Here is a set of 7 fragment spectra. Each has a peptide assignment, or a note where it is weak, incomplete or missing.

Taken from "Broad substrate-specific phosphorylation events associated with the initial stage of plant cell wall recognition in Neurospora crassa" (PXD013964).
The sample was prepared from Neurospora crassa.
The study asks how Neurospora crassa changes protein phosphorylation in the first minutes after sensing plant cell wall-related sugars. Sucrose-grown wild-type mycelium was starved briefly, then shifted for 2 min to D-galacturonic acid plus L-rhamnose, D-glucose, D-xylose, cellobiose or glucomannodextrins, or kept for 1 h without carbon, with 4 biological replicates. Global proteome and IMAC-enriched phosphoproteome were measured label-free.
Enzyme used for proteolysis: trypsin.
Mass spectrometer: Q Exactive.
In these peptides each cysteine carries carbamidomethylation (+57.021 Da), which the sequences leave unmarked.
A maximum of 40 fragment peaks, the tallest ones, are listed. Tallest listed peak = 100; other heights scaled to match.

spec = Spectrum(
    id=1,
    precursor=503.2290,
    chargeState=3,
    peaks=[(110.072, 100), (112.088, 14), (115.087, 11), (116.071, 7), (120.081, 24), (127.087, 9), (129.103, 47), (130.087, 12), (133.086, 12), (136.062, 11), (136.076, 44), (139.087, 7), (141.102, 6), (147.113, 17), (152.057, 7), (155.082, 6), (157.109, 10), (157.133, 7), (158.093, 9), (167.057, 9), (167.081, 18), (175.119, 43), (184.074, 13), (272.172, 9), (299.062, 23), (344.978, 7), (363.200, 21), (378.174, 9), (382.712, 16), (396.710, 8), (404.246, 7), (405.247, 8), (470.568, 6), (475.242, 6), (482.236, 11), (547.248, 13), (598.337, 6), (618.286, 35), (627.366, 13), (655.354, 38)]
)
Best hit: RPGSLSGHAS[Phospho]DTSR
P(correct): 90%
What each peak is: {"y(1)": 175.119, "y(3)": 363.200, "b(6)": 598.337, "b(7)": 655.354, "b(8) 2+": 396.710, "y(1)-H2O": 157.109, "y(1)-NH3": 158.093, "y(5)-H3PO4": 547.248, "y(6)-H3PO4": 618.286, "y(7)-H3PO4 2+": 378.174, "prec-H3PO4 3+": 470.568, "internal PG-CO": 127.087, "internal PG": 155.082, "H immonium": 110.072, "R-NH3 immonium": 112.088}

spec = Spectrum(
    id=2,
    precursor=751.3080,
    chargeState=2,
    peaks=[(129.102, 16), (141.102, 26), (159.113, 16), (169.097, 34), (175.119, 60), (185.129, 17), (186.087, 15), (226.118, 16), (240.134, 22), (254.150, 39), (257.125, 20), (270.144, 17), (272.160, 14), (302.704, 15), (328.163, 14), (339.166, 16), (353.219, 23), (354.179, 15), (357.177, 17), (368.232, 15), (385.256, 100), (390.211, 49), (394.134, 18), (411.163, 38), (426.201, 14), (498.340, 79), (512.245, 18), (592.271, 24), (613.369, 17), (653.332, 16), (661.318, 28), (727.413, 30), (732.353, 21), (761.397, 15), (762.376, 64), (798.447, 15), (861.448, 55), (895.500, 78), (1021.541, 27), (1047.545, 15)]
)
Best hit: S[Phospho]NTGS[Phospho]PANDLPLR
P(correct): 80%
Other possibilities: SNT[Phospho]GS[Phospho]PANDLPLR, probability 15%
Localization is not certain.
What each peak is, taking the likeliest candidate: {"y(1)": 175.119, "y(3)": 385.256, "y(4)": 498.340, "y(5)": 613.369, "y(6)": 727.413, "y(7)": 798.447, "y(8)": 895.500, "y(3)-NH3": 368.232, "y(10)-H3PO4": 1021.541}

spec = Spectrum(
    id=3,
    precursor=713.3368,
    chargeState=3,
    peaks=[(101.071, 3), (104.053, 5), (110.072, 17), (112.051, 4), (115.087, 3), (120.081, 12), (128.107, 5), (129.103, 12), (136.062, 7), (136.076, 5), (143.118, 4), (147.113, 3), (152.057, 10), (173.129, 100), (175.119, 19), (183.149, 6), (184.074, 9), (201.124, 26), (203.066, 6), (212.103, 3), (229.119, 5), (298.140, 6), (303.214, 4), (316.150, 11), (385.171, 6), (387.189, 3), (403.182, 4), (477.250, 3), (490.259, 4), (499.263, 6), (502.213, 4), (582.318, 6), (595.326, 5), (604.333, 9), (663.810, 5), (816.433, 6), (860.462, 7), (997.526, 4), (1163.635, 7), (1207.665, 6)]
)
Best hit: SIDSIDAMPLHS[Phospho]SNTSVKR
P(correct): 30%
Other possibilities: SIDSIDAMPLHSS[Phospho]NTSVKR, probability 25%; SIDSIDAMPLHSSNTS[Phospho]VKR, probability 20%; SIDSIDAMPLHSSNT[Phospho]SVKR, probability 15%
Localization is not certain.
What each peak is, taking the likeliest candidate: {"y(1)": 175.119, "y(2)": 303.214, "b(2)": 201.124, "b(3)": 316.150, "b(4)": 403.182, "y(8)-H3PO4": 860.462, "y(9)-H3PO4": 997.526, "y(9)-H3PO4 2+": 499.263, "y(11)-H3PO4": 1207.665, "y(11)-H3PO4 2+": 604.333, "b(3)-H2O": 298.140, "b(4)-H2O": 385.171, "a(2)": 173.129, "internal DS": 203.066, "internal ID": 229.119, "internal SIDA": 387.189, "M immonium": 104.053, "H immonium": 110.072}

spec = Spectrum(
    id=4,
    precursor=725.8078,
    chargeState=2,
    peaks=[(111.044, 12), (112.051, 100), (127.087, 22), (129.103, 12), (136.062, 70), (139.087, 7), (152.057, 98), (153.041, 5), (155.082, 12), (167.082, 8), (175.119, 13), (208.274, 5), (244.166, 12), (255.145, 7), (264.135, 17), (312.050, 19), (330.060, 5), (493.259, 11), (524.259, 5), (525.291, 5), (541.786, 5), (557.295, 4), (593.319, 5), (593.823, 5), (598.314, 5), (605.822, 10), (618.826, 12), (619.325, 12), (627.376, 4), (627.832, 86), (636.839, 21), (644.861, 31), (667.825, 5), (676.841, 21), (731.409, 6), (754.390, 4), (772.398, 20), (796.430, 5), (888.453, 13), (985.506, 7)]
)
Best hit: S[Phospho]RTNT[Phospho]LTGSTPR
P(correct): 35%
Other possibilities: S[Phospho]RT[Phospho]NTLTGSTPR, probability 30%; S[Phospho]RTNTLTGST[Phospho]PR, probability 10%; S[Phospho]RTNTLTGS[Phospho]TPR, probability 5%; other, probability 20%
Localization is not certain.
What each peak is, taking the likeliest candidate: {"y(1)": 175.119, "y(7)": 731.409, "y(2)-NH3": 255.145, "y(11)-H3PO4 2+": 593.319, "y(11)-H3PO4 2+ 13C": 593.823}

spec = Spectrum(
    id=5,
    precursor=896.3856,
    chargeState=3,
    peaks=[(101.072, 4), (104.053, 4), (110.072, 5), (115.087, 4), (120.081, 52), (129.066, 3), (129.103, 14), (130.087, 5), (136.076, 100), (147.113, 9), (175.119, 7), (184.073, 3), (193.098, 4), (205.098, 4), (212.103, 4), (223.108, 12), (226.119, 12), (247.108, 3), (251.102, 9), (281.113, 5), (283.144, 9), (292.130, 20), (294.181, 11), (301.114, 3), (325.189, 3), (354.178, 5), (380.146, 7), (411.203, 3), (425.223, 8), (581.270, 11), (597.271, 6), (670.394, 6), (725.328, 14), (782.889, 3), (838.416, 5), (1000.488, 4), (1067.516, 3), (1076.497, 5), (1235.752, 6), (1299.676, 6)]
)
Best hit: AGYFGSNDVDARS[Phospho]EAGTAIGAGDMFK
P(correct): 50%
Other possibilities: AGYFGS[Phospho]NDVDARSEAGTAIGAGDMFK, probability 35%; AGYFGSNDVDARSEAGT[Phospho]AIGAGDMFK, probability 5%
Localization is not certain.
What each peak is, taking the likeliest candidate: {"y(1)": 147.113, "y(2)": 294.181, "y(3)": 425.223, "y(5)": 597.271, "y(7)": 725.328, "y(8)": 838.416, "y(11)": 1067.516, "b(2)": 129.066, "b(3)": 292.130, "y(1)-H2O": 129.103, "y(1)-NH3": 130.087, "a(2)": 101.072, "internal FG": 205.098, "internal GAGD": 301.114, "M immonium": 104.053, "F immonium": 120.081, "Y immonium": 136.076}

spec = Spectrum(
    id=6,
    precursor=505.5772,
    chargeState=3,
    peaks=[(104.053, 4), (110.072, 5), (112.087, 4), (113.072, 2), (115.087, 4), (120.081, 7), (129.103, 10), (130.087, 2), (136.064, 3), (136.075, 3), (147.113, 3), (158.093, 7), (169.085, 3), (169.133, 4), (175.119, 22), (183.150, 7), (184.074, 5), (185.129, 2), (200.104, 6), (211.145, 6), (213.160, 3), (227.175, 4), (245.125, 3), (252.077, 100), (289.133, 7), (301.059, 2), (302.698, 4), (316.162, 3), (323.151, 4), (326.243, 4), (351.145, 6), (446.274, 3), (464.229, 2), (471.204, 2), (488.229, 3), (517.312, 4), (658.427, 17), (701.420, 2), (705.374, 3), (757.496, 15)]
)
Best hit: NRSSLT[Phospho]AGMAASLR
P(correct): 55%
Other possibilities: NRSS[Phospho]LTAGMAASLR, probability 20%; NRS[Phospho]SLTAGMAASLR, probability 15%
Localization is not certain.
What each peak is, taking the likeliest candidate: {"y(1)": 175.119, "y(4)": 446.274, "y(5)": 517.312, "y(7)": 705.374, "y(1)-NH3": 158.093, "y(6)-NH3 2+": 316.162, "M immonium": 104.053, "R-NH3 immonium": 112.087}

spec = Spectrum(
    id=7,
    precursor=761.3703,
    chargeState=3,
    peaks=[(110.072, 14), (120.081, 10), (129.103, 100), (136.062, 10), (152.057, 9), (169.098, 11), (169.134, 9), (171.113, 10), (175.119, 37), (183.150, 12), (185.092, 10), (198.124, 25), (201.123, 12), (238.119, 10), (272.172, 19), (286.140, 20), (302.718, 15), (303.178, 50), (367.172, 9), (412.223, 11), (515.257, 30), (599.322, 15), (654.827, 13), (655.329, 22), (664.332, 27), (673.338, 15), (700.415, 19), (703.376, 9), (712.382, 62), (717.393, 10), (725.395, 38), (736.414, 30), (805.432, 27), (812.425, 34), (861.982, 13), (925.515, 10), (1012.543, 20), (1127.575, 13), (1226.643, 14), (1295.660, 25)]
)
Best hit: FS[Phospho]NQGARKSVDSLSPIPDAGR
P(correct): 55%
Other possibilities: FSNQGARKS[Phospho]VDSLSPIPDAGR, probability 35%
Localization is not certain.
What each peak is, taking the likeliest candidate: {"y(1)": 175.119, "y(3)": 303.178, "y(5)": 515.257, "y(7)": 725.395, "y(8)": 812.425, "y(9)": 925.515, "y(10)": 1012.543, "y(11)": 1127.575, "y(12)": 1226.643, "y(13)-H2O": 1295.660, "y(14)-H2O 2+": 712.382, "internal SP": 185.092, "internal SL": 201.123, "F immonium": 120.081}